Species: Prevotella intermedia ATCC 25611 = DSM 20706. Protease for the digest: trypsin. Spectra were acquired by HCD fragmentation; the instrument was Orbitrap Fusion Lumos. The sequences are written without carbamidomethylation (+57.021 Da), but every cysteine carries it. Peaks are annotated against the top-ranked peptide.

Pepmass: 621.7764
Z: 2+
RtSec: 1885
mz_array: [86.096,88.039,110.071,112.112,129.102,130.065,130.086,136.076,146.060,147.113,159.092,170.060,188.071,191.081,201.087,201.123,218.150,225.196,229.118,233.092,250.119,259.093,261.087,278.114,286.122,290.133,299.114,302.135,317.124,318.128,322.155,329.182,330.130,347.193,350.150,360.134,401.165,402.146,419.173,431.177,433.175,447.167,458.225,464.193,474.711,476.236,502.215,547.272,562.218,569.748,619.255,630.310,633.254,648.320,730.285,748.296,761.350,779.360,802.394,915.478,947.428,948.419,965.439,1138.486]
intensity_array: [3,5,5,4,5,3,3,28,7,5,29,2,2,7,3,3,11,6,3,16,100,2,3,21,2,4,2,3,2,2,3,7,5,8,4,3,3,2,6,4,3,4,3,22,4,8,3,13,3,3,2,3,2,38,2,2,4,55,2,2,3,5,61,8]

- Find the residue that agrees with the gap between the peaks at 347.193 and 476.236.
  The separation is 129.043, consistent with glutamate (E) at residue mass 129.043.

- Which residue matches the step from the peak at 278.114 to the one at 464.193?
  The peaks are 186.079 apart, matching tryptophan (W) with residue mass 186.079.

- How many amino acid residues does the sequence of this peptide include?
  10 residues long.

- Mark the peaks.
  y1	147.113
y2	218.150
y3	347.193
y4	476.236
y5	547.272
y6	648.320
y7	779.360
y8	965.439
b2	278.114
b3	464.193
y1-H2O	129.102
y1-NH3	130.086
y2-NH3	201.123
y3-H2O	329.182
y4-H2O	458.225
y6-H2O	630.310
y7-H2O	761.350
y8-H2O	947.428
y8-NH3	948.419
y8-NH3++	474.711
b2-NH3	261.087
b3-NH3	447.167
a2	250.119
internal-AE	201.087
internal-EE	259.093
internal-WM-CO	290.133
internal-TAE	302.135
internal-WM	318.128
internal-YW-CO	322.155
internal-AEE	330.130
internal-YW	350.150
internal-AEEA	401.165
internal-WMT	419.173
internal-TAEE	431.177
internal-MTAE	433.175
immonium Y	136.076
immonium W	159.092

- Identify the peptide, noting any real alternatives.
  - NYWMTAEEAK (confidence 99%)

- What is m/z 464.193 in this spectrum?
  The peak at m/z 464.193 comes from b3, that is, the first 3 residues (NYW), charge 1+.

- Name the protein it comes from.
  ATP-dependent Clp protease proteolytic subunit (clpP, A0A2M8M9X5), residues 199 to 208.

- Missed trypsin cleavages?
  No.